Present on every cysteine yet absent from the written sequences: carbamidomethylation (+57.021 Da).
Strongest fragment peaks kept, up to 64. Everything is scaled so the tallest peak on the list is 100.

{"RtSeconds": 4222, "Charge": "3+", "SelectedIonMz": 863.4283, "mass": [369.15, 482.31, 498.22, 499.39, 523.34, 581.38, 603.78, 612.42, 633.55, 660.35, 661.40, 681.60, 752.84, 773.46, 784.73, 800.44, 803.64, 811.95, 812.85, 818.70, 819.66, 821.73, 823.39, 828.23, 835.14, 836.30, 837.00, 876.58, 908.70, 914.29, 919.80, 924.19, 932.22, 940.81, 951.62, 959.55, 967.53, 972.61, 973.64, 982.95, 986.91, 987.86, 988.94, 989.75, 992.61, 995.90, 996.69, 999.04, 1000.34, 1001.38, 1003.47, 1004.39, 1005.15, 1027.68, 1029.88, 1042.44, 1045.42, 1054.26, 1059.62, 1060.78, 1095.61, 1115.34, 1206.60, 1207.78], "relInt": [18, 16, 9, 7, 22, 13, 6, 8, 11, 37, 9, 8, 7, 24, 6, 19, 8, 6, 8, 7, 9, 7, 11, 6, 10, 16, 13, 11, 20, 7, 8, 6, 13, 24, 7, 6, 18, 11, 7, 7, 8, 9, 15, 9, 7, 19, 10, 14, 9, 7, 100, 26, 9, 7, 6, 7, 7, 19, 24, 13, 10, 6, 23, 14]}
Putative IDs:
#1 (pyro)-QQELVQKEESTVFSQAIHYANR 99%
Mods: cyclisation to pyroglutamate on the N-terminus
Mass error: -1.4 ppm
Intensity explained: 39%
Cleavages seen: 14 of 21
Residues whose order the peaks leave open: Q1-E3, S10-V12, Q15-A16, A20-R22
Annotation:
- y4, 523.34
- y5, 660.35
- y6, 773.46
- y8, 972.61
- y9, 1059.62
- y10, 1206.60
- y10^2+, 603.78
- y14^2+, 811.95
- y15^2+, 876.58
- y16^2+, 940.81
- y18^2+, 1054.26
- b3, 369.15
- b4, 482.31
- b5, 581.38
- b9, 1095.61
- b16^2+, 908.70
- b19^2+, 1115.34
- b11-H2O^2+, 633.55
- y5 M+1, 661.40
- y8 M+1, 973.64
- y9 M+1, 1060.78

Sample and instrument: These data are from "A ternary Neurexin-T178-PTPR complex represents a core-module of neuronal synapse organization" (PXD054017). The study covers Mus musculus and Rattus norvegicus. Recorded for this sample: material: brain membrane fraction; treatment: affinity purification with anti-NRX1A; method: Orbitrap Elite, CID top10. Proteolytic enzyme: trypsin. Ions fragmented via CID. MS2 resolution: low (0.5 m/z tolerance).